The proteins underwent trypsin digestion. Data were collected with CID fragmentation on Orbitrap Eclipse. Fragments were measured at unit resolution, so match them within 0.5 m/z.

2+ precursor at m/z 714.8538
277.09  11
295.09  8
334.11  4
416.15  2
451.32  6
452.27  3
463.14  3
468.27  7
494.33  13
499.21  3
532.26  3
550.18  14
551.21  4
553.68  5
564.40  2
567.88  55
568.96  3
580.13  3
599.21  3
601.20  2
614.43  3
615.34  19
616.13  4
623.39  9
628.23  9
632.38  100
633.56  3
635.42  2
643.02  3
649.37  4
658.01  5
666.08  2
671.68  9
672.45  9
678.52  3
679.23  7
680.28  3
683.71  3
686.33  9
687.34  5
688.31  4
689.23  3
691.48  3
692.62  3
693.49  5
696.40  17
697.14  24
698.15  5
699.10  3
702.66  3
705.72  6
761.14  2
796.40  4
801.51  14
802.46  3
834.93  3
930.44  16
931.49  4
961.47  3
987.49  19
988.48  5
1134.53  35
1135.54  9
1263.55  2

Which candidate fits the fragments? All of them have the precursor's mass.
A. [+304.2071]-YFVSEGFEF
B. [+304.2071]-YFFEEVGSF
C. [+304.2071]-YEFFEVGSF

A, namely [+304.2071]-YFVSEGFEF.

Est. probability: 0.99
Labelled peaks:
- 295.09: y2
- 499.21: y4
- 628.23: y5
- 961.47: y8
- 468.27: b1
- 615.34: b2
- 801.51: b4
- 930.44: b5
- 987.49: b6
- 1134.53: b7
- 1263.55: b8
- 277.09: y2-H2O
- 796.40: y7-H2O
- 696.40: b3-H2O
- 686.33: a3
- 802.46: b4 13C
- 931.49: b5 13C
- 988.48: b6 13C
- 1135.54: b7 13C